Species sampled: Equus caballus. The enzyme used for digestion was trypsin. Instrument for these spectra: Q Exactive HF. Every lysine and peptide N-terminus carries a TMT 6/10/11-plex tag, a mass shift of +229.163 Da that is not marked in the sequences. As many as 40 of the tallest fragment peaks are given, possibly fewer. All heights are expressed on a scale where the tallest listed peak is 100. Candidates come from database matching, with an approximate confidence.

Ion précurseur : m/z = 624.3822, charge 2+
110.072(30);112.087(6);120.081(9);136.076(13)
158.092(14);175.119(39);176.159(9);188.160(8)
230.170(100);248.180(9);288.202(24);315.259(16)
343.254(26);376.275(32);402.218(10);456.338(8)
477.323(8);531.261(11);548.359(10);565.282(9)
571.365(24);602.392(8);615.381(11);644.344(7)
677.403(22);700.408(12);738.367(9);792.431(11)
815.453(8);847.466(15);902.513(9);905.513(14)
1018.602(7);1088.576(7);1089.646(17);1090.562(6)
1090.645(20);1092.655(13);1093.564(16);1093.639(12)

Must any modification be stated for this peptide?
No, nothing to report.

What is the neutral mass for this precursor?
1246.750 Da, which is the difference m/z − 1.00728 multiplied by 2.

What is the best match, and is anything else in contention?
LLDEATK
Certainty: 0.99

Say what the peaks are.
| m/z | ion |
|---|---|
| 230.170 | tag ion |
| 315.259 | a1 |
| 343.254 | b1 |
| 376.275 | y1 |
| 456.338 | b2 |
| 477.323 | y2 |
| 548.359 | y3 |
| 571.365 | b3 |
| 615.381 | precursor-H2O 2+ |
| 677.403 | y4 |
| 700.408 | b4 |
| 792.431 | y5 |
| 905.513 | y6 |

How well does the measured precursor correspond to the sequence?
Since the calculated m/z is 624.3842, the error works out to -3.2 ppm.

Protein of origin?
Ryanodine receptor 1 (RYR1, A0A3Q2ID92), residues 1026 to 1032.

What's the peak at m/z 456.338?
At m/z 456.338 the ion is b2, which denotes the first 2 residues (LL), charge 1+.